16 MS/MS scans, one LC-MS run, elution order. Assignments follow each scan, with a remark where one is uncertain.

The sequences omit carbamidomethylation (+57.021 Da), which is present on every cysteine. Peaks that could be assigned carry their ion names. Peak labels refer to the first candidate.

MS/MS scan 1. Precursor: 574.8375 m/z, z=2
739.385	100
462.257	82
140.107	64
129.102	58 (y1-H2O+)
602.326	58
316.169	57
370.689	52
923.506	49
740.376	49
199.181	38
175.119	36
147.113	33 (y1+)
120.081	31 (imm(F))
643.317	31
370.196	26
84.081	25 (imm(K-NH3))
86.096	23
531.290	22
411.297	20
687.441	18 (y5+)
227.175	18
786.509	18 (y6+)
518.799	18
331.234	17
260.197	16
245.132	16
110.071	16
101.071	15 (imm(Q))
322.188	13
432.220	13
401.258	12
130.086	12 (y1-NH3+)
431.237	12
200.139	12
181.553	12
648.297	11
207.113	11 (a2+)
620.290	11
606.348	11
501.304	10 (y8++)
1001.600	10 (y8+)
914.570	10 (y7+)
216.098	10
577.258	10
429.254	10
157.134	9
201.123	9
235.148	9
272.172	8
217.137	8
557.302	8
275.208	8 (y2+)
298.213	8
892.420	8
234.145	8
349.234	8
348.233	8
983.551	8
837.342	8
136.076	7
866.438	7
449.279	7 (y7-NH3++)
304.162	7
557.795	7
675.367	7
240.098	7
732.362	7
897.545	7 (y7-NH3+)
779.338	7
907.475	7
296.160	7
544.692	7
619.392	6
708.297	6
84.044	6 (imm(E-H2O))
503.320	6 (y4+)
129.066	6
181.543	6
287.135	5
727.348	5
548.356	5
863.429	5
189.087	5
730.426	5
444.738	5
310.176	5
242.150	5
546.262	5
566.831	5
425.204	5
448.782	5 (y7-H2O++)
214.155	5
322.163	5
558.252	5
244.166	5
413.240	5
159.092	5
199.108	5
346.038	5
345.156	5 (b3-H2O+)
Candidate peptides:
  FSQVK(+56.03)EVKK	very low
  FSQVKEVK(+56.03)K	very low
The doubt is over which residue is modified.

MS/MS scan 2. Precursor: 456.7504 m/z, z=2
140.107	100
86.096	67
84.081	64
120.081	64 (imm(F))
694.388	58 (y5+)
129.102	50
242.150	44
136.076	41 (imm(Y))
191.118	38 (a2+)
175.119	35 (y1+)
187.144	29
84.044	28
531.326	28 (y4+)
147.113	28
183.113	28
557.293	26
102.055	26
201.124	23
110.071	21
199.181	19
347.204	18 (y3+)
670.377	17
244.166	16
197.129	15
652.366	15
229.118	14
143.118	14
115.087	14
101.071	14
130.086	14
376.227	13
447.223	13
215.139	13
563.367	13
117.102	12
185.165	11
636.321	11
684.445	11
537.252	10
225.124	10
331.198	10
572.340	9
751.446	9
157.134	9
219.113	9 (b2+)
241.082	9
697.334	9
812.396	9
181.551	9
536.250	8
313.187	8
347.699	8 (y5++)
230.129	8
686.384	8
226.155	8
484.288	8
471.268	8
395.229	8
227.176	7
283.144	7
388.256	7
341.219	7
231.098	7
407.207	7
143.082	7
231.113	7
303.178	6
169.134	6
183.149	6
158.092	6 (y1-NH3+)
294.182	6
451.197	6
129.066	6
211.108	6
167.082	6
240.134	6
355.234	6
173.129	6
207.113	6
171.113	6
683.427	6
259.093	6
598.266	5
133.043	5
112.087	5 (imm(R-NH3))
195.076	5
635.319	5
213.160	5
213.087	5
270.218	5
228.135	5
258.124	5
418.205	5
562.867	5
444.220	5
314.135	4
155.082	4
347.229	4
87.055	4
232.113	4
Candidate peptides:
  AFYK(+56.03)TAR	low

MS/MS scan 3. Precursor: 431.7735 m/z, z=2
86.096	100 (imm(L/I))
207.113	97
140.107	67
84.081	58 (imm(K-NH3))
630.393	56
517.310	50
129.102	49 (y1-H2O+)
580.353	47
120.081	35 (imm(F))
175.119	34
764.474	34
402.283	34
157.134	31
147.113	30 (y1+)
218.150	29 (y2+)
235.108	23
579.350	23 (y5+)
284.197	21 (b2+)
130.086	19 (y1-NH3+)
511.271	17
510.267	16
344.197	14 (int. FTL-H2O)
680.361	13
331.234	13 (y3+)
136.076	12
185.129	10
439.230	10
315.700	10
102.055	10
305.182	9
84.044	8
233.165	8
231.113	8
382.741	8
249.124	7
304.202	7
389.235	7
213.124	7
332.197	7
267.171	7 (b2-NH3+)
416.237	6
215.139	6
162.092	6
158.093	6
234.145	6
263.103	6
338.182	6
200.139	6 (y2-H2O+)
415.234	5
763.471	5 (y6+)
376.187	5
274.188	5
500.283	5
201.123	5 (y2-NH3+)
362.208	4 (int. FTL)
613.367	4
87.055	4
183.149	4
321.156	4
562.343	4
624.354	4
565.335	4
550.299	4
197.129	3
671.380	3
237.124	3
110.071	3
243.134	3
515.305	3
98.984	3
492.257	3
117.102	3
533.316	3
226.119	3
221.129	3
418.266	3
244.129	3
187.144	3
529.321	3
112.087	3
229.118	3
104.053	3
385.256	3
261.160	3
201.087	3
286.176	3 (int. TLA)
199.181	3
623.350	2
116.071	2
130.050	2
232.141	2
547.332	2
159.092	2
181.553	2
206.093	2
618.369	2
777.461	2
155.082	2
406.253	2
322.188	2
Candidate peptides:
  VK(+56.03)FTLAK	high
Intensity explained: 33%

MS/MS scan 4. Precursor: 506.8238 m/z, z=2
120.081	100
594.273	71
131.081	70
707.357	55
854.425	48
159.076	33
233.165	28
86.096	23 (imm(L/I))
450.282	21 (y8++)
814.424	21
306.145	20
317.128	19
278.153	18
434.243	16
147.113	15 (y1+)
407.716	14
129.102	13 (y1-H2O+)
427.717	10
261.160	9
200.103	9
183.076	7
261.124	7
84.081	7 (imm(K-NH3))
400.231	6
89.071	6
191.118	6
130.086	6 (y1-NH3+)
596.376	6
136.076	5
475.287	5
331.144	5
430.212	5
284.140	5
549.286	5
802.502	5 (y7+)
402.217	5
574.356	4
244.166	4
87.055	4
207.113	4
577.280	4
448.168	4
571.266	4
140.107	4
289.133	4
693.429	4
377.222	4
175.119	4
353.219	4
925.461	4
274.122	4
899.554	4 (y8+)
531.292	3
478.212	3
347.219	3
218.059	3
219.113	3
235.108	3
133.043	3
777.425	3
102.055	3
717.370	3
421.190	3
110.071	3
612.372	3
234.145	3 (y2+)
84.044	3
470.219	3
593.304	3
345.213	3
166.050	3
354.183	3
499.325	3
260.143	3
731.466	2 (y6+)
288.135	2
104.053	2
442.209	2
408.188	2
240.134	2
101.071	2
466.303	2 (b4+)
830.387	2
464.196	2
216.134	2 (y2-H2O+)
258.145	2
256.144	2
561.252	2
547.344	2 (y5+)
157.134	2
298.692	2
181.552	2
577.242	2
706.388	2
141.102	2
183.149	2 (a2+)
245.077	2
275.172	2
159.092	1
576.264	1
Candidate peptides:
  LPAK(+56.03)LSISK	low

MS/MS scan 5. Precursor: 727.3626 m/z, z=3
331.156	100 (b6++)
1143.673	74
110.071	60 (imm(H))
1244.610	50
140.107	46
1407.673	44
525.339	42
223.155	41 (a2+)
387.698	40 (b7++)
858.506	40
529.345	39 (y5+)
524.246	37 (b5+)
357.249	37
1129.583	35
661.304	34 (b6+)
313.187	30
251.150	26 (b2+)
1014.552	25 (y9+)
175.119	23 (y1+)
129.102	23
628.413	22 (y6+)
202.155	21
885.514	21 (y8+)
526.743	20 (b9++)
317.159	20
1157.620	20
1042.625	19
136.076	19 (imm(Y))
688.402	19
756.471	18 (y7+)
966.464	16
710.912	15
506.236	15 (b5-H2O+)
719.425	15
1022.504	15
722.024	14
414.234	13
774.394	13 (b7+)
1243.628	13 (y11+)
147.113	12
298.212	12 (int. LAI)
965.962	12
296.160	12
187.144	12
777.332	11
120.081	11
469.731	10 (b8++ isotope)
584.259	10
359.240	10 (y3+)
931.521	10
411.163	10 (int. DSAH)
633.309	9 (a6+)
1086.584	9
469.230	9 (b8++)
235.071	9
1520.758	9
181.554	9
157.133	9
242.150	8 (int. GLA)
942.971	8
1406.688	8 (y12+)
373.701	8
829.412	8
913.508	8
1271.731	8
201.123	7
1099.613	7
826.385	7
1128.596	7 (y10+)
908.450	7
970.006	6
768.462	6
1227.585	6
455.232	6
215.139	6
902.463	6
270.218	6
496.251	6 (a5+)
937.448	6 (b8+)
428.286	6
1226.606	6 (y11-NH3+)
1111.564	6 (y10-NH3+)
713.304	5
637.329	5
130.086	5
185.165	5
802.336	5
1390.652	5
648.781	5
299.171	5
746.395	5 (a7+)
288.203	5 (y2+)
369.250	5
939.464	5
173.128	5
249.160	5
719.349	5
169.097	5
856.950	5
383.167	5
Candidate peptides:
  HIDSAHLYN(+0.98)NEEQVGLAIR	high
  HIDSAHLYNN(+0.98)EEQVGLAIR	very low
The doubt is over which residue is modified.
Intensity explained: 42%

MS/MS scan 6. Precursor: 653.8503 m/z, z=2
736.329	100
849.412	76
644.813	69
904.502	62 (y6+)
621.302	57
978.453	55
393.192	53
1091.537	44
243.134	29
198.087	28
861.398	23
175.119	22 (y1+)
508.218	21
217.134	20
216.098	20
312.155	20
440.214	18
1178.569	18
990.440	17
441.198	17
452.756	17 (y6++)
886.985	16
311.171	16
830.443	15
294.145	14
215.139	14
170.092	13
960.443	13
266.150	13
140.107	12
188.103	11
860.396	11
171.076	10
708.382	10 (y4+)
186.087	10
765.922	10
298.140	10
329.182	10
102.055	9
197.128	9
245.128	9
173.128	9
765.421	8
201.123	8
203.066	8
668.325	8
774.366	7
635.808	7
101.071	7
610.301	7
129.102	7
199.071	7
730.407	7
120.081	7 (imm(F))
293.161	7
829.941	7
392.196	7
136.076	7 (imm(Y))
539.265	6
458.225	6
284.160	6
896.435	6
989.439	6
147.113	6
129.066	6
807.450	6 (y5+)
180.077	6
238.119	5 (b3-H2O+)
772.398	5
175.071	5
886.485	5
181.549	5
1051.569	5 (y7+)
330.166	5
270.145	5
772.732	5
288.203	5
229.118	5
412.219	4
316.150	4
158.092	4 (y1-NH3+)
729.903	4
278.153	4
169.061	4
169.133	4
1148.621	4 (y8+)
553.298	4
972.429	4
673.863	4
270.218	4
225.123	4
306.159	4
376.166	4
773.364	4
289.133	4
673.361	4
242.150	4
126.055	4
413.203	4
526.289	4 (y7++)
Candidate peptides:
  ASPFPVYK(+56.03)WR	low

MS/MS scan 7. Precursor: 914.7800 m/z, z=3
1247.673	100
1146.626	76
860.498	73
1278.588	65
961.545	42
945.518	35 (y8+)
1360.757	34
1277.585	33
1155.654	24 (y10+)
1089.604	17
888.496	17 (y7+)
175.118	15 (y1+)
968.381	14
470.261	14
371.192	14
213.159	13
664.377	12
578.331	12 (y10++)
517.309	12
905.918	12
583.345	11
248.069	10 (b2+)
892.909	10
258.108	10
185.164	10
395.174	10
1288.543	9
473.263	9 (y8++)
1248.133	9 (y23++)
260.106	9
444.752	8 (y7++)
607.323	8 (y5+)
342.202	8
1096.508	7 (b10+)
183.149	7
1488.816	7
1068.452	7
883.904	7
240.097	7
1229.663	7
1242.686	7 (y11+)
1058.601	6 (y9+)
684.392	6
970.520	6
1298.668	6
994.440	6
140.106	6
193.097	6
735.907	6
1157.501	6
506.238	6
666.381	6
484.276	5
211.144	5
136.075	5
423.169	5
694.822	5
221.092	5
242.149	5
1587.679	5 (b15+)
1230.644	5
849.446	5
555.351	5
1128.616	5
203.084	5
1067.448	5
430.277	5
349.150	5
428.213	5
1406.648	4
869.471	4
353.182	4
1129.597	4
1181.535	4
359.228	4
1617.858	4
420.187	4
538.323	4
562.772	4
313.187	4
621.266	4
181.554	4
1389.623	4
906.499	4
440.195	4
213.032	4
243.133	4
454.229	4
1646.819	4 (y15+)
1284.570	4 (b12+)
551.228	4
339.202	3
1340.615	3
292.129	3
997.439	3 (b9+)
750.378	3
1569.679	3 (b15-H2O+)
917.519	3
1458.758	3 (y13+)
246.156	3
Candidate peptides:
  SCPETLTHAVGMSESPIGPK(+56.03)STMLR	very low

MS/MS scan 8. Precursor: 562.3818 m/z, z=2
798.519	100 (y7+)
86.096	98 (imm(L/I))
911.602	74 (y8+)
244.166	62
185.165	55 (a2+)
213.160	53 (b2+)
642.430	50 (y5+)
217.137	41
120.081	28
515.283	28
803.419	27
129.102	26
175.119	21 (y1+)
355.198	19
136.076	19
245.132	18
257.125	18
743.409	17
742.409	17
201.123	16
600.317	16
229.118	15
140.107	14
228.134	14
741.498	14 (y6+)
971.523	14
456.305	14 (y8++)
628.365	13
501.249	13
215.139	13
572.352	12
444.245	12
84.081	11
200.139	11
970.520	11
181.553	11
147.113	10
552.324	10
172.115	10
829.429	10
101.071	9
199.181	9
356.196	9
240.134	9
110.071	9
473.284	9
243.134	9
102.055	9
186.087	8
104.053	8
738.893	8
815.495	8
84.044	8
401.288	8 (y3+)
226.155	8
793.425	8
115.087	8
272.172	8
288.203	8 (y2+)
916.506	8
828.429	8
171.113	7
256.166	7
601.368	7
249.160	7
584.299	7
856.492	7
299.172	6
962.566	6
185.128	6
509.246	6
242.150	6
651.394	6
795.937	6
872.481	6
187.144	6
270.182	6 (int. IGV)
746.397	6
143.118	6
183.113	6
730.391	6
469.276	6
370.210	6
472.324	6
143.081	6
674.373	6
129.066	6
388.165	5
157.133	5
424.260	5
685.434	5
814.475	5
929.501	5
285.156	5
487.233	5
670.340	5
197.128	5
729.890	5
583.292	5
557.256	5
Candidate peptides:
  VLIGVGK(+56.03)LLR	high
Intensity explained: 35%

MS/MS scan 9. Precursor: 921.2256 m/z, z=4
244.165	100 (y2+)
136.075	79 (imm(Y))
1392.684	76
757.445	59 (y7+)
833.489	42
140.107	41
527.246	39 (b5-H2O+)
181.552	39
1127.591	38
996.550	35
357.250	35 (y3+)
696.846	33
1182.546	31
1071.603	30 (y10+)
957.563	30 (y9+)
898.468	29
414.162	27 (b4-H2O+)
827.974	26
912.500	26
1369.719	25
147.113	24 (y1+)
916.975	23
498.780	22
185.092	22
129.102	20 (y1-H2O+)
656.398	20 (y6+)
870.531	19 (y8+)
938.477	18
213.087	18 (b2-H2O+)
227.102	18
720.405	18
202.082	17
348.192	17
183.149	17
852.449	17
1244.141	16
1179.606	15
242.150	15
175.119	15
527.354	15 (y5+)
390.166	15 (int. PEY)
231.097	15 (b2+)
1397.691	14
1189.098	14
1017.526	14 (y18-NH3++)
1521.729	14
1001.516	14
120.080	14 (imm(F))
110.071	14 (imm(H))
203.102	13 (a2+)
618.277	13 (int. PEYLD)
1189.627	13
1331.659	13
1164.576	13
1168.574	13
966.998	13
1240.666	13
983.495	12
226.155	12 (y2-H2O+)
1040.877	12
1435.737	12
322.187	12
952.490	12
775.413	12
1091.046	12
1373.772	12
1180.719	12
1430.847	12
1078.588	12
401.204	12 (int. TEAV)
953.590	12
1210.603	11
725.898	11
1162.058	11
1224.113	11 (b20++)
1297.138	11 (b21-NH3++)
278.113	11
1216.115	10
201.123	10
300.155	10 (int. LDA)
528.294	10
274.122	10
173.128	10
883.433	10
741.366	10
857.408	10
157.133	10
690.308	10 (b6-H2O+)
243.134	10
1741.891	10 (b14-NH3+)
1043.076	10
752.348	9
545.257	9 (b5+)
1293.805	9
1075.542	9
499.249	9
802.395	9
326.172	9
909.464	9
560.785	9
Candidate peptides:
  ETSNLYK(+56.03)IQFHNVKPEYLDAYNSLTEAVLPK with an M+1 precursor	very low
  ETSNLYKIQFHNVK(+56.03)PEYLDAYNSLTEAVLPK with an M+1 precursor	very low
The doubt is over which residue is modified.

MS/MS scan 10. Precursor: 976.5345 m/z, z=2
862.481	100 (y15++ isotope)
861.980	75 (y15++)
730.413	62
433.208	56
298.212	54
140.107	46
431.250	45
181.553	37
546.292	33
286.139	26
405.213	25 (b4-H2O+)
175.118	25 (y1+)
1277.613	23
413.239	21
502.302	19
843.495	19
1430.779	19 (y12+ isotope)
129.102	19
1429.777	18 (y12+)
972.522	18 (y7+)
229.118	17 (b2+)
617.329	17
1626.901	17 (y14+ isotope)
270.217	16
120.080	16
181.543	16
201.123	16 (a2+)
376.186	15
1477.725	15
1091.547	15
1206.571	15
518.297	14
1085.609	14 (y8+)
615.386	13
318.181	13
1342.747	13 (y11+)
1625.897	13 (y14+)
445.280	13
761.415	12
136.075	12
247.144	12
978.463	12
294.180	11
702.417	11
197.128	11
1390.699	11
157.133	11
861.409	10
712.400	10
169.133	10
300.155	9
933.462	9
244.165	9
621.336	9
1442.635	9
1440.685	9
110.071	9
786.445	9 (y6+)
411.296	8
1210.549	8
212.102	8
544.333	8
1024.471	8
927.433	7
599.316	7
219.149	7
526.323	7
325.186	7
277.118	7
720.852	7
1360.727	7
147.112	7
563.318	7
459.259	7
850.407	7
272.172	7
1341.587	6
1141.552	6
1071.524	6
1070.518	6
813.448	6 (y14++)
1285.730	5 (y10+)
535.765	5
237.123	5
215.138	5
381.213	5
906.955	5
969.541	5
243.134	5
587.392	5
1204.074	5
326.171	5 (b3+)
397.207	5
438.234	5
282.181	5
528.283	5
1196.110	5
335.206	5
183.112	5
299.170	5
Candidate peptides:
  DLPPVSGSIIWAK(+56.03)QIDR with an M+1 precursor	high
Intensity explained: 27%

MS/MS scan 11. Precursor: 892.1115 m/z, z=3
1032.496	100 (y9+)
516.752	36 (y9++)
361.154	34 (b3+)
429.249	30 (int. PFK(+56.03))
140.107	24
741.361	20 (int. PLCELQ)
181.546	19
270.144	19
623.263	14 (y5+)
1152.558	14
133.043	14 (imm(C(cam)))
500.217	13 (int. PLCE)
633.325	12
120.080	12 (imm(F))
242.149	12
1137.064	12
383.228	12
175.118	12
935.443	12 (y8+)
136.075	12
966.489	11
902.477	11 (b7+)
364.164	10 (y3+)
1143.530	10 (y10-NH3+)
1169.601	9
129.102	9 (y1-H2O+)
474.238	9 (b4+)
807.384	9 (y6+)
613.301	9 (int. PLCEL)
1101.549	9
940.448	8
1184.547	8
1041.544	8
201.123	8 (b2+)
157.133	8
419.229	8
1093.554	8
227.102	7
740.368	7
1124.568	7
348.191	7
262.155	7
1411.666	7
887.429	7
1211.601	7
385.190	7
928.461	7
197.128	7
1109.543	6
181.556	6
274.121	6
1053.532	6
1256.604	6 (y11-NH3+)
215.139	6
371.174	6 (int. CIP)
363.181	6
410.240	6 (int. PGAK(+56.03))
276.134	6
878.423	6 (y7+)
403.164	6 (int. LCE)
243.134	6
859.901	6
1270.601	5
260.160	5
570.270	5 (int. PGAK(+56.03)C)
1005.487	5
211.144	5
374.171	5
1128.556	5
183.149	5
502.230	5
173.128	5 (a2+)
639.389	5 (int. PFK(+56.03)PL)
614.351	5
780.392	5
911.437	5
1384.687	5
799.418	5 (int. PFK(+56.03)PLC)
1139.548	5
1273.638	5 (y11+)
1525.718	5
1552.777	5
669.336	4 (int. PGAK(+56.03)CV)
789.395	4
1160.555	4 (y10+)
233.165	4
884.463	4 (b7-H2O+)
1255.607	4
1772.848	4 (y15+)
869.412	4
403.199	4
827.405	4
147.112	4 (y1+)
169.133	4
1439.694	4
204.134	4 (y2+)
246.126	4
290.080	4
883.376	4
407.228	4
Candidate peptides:
  SLCIPFK(+56.03)PLCELQPGAK(+56.03)CVCGK	high
Intensity explained: 48%

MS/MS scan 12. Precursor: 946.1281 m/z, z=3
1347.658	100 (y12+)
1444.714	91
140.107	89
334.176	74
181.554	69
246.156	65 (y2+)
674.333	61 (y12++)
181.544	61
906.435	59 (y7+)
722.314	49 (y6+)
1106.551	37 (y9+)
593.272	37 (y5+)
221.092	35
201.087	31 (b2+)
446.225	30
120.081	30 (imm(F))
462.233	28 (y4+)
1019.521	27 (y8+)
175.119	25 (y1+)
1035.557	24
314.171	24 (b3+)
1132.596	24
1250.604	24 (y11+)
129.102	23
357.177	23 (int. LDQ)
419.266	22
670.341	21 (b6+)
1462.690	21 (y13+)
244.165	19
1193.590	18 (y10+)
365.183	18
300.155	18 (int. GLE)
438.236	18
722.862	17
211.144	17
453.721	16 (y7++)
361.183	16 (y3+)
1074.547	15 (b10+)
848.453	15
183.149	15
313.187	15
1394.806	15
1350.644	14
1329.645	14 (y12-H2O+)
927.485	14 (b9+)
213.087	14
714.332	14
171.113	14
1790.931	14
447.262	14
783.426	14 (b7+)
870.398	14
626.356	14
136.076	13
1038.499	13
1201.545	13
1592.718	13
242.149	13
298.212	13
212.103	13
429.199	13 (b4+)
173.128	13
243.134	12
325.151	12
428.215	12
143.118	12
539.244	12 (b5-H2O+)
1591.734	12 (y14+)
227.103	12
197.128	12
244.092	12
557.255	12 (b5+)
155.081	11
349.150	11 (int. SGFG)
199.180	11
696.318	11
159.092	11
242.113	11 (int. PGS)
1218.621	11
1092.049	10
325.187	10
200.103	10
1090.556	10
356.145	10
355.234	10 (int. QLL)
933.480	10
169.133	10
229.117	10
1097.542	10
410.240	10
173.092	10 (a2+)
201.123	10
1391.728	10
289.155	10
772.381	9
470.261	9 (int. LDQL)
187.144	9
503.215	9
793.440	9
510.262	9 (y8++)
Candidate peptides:
  AELDQLLSGFGLEDPGSSLK(+56.03)EMTDAR with an M+1 precursor	high
Intensity explained: 43%

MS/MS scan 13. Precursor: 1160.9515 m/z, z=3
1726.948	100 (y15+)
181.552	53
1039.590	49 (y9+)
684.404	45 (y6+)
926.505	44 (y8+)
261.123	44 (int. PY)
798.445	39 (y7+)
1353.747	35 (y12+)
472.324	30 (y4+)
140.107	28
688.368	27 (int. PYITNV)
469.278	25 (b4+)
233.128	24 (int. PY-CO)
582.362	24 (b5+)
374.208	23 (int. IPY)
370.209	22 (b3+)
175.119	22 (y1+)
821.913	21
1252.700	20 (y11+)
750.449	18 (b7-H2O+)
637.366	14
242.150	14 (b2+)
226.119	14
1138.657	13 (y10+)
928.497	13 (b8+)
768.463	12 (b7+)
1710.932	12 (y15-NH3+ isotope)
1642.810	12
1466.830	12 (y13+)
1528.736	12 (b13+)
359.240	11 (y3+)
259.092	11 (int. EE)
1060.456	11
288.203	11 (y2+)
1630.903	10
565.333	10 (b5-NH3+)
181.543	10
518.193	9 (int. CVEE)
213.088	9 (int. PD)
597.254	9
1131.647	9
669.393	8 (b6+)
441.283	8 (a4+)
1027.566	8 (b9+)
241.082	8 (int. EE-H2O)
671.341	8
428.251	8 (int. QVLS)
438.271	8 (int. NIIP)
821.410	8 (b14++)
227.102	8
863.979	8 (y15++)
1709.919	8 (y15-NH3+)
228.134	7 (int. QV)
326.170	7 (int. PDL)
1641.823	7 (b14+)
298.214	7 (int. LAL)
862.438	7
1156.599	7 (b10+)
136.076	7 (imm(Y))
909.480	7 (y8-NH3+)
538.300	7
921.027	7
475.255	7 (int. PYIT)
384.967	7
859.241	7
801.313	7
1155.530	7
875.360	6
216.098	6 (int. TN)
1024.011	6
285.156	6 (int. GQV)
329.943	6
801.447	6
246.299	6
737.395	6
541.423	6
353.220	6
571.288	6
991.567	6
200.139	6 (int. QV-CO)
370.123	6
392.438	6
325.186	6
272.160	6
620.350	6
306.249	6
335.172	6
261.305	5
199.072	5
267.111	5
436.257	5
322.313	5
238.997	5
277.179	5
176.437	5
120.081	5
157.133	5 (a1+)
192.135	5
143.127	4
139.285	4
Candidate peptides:
  K(+56.03)GQVLSVCVEEENIIPYITNVLQNPDLALR	high
Intensity explained: 68%

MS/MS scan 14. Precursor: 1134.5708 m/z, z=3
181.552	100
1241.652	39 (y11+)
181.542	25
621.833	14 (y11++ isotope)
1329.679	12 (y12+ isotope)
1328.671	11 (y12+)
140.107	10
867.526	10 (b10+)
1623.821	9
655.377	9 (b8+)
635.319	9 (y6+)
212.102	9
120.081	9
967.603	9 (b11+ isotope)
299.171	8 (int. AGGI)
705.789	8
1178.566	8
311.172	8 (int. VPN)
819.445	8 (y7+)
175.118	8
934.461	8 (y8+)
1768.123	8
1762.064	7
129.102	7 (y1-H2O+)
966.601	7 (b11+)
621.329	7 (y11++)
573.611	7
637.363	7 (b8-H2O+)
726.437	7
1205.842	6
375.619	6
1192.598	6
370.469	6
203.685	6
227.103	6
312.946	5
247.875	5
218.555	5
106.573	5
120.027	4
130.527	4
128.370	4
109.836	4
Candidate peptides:
  SGVAGGILLVVPNVMGMMCWSPPLDK(+56.03)MGNSVK with an M+1 precursor	very low
  SGVAGGILLVVPNVMGMMCWSPPLDKMGNSVK(+56.03) with an M+1 precursor	very low
The doubt is over which residue is modified.

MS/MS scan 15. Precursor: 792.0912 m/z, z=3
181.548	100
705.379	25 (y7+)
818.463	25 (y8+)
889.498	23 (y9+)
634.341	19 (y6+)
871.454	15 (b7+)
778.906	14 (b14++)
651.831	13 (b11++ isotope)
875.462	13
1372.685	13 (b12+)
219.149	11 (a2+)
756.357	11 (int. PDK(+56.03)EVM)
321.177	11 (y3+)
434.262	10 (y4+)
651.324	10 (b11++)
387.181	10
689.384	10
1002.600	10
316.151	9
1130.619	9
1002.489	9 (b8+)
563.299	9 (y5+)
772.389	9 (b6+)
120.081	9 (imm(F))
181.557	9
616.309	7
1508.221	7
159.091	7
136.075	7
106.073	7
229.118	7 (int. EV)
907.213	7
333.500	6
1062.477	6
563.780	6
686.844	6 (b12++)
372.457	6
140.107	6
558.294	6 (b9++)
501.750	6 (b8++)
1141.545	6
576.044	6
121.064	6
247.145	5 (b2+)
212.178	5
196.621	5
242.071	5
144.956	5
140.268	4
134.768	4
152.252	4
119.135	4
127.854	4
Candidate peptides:
  VFPDK(+56.03)EVMLDAALALAAEISSK	very low

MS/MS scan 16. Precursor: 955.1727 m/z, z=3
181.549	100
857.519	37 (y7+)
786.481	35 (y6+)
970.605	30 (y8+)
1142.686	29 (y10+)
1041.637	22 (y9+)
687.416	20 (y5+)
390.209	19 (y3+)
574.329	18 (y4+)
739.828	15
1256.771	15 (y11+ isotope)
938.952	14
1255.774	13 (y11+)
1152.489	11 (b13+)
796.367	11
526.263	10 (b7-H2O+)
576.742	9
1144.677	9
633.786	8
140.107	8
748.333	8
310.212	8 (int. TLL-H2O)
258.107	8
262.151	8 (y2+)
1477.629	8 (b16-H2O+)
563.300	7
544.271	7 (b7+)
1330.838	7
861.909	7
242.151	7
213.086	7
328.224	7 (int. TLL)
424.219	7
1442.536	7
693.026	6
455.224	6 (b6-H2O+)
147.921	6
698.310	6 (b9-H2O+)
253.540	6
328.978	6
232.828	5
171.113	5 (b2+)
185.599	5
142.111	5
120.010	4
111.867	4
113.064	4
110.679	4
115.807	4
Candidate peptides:
  AVSGASAGDYSDAIETLLTAIAVIK(+56.03)QSR	low

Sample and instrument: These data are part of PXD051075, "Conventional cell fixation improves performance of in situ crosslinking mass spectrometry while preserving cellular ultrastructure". The study covers Escherichia coli and Homo sapiens. Enzymatic digestion was performed using trypsin. Acquisition details: instrument Orbitrap Eclipse, fragmentation HCD.